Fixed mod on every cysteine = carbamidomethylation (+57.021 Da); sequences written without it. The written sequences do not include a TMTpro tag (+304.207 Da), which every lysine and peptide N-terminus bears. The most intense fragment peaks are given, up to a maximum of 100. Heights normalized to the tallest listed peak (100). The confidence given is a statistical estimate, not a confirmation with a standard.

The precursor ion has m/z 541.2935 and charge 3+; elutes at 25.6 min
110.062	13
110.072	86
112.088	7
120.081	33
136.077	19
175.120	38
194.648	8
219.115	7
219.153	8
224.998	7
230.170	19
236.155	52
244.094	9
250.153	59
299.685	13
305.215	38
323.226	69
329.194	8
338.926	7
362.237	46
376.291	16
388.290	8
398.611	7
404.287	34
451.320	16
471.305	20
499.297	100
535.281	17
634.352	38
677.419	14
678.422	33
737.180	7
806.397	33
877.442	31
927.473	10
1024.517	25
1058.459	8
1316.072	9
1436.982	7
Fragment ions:
y1 +R 175.120
y5 535.281
y6 +V 634.352
y8 +GD 806.397
y9 +A 877.442
y10 +F 1024.517
b1 +G 362.237
b2 +H 499.297
b2++ 250.153
b3++ +V 299.685
a2 471.305
int. FA 219.115
int. AGD 244.094
H immonium 110.072
R-NH3 immonium 112.088
F immonium 120.081
cleaved tag 305.215
Sequence: GHVFAGDVSSSVR
Match confidence: near certain
Other possibilities: none close
Mods: only the fixed ones; Theoretical neutral mass: 1620.8545 Da; Precursor error: +2.6 ppm; Explained intensity: 61%; Backbone bonds with an ion: 8 of 12; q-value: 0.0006; Precursor neutral mass: 1620.859 Da; Order taken from the database: G6-D7, S9-V12

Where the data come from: Derived from Mus musculus. Experimental condition: material: medial prefrontal cortex. Enzyme: trypsin. Instrument for these spectra: Orbitrap Fusion Lumos.